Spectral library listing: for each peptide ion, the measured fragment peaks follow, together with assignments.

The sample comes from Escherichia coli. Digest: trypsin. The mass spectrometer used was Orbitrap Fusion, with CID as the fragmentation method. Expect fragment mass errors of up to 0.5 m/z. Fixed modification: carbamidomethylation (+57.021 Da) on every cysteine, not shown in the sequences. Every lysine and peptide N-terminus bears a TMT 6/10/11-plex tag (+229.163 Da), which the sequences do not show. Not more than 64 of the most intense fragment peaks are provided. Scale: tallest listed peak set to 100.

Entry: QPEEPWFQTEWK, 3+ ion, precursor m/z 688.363
358.16 : 7 "b1"
376.29 : 36 "y1"
377.30 : 9 "y1 isotope"
442.87 : 4
451.62 : 10
486.39 : 5
501.09 : 6
513.98 : 5
516.61 : 6
534.14 : 19 "y6^2+"
555.25 : 4
559.08 : 6
561.30 : 4
562.31 : 100 "y2"
563.27 : 26 "y2 isotope"
565.52 : 5
572.22 : 27 "b7^2+"
584.30 : 6 "b3"
587.83 : 7
588.55 : 25
593.09 : 11
636.37 : 9 "b8^2+"
643.76 : 8
654.89 : 11
663.37 : 6
667.10 : 7
667.62 : 12 "y8-NH3^2+"
669.29 : 8
670.08 : 16
676.67 : 69
678.06 : 55 "b9-H2O^2+"
712.02 : 4
713.17 : 19 "b4"
713.74 : 11
735.56 : 4
736.18 : 5
742.18 : 100 "b10-H2O^2+"
742.82 : 58
743.52 : 5
744.31 : 6
751.20 : 40 "b10^2+"
752.11 : 13
789.15 : 13
792.40 : 12 "y4"
835.60 : 8 "b11-H2O^2+"
841.86 : 6
844.39 : 31 "b11^2+"
845.01 : 8
853.45 : 12 "y11^2+"
860.39 : 5
865.73 : 7
867.31 : 6
873.56 : 5
908.16 : 5
931.12 : 5
953.46 : 5
990.20 : 9
996.37 : 35 "b6"
1143.70 : 11 "b7"
1145.22 : 6
1271.46 : 10 "b8"
1302.66 : 5
1501.30 : 6
1992.77 : 5
Confidence in the match: near certain, 99%

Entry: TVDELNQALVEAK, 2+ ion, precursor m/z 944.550
376.23 : 38 "y1"
537.99 : 27
545.23 : 100 "b3"
545.73 : 36
576.31 : 59 "y3"
664.29 : 27
674.25 : 47 "b4"
675.37 : 36 "y4"
701.69 : 25
766.36 : 26
788.48 : 29 "y5"
828.02 : 38
841.33 : 29
850.88 : 26
852.34 : 46
860.19 : 35
865.54 : 33
875.38 : 46
881.77 : 28
884.46 : 55
889.34 : 25
900.67 : 43
901.67 : 55
903.34 : 56
905.57 : 30
908.21 : 46
911.13 : 26
912.08 : 81
912.97 : 60
916.61 : 40
917.33 : 29
917.93 : 74
919.20 : 43
919.82 : 85
921.32 : 32
922.30 : 58
923.15 : 41
923.63 : 59
926.34 : 33
929.11 : 57
931.01 : 27
932.77 : 34
935.82 : 86 "p-H2O^2+"
967.18 : 32
968.37 : 42
1028.49 : 31
1029.64 : 30
1056.50 : 27
1100.57 : 90 "b8"
1133.51 : 54
1154.59 : 33
1210.29 : 29
1211.46 : 58
1213.44 : 57 "b9"
1214.67 : 44 "y9"
1251.62 : 26
1312.49 : 61
1332.72 : 27
1342.75 : 42
1343.66 : 93 "y10"
1344.68 : 27 "y10 isotope"
1441.67 : 36 "b11"
1458.88 : 30 "y11"
1729.88 : 54
Confidence in the match: near certain, 99%